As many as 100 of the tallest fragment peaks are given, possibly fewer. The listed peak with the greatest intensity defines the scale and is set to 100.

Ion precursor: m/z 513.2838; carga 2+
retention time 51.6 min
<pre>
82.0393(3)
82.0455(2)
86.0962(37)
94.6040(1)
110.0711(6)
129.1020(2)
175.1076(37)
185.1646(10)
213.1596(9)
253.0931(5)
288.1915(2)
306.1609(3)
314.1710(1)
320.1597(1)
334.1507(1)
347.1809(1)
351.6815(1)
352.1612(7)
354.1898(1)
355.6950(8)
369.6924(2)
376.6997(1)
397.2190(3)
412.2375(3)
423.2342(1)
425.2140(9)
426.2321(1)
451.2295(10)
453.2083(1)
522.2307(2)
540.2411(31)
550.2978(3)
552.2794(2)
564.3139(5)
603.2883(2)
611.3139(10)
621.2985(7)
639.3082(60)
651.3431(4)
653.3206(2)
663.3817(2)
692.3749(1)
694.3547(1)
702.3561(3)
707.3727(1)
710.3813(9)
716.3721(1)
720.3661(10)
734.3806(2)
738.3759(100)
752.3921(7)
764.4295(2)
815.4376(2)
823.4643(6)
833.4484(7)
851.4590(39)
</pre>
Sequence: STVHDVVLVG
Conf.: 0.99
Modifications: none
Chemical formula: C45H76N12O15
Calculated monoisotopic mass: 1024.5553 Da
Error: -2.2 ppm
Bonds covered: 5 of 9
Precursor neutral mass: 1024.553 Da
Specificity: one end was not made by the enzyme
Matched peaks: 86.0962 is imm(L/I), 110.0711 is imm(H), 175.1076 is y2, 185.1646 is internal-VL-CO, 213.1596 is internal-VL, 253.0931 is internal-HD, 288.1915 is y3, 314.1710 is internal-DVV, 320.1597 is b6++, 352.1612 is internal-VHD, 369.6924 is b7++, 397.2190 is a4, 425.2140 is b4, 426.2321 is b8++, 451.2295 is internal-VHDV, 453.2083 is internal-TVHD, 522.2307 is b5-H2O, 540.2411 is b5, 611.3139 is a6, 621.2985 is b6-H2O, 639.3082 is b6, 710.3813 is a7, 720.3661 is b7-H2O, 738.3759 is b7, 823.4643 is a8, 833.4484 is b8-H2O, 851.4590 is b8

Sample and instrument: The sample was taken from Arabidopsis thaliana. Enzyme: trypsin. Instrument: Orbitrap Fusion (fragmentation by HCD).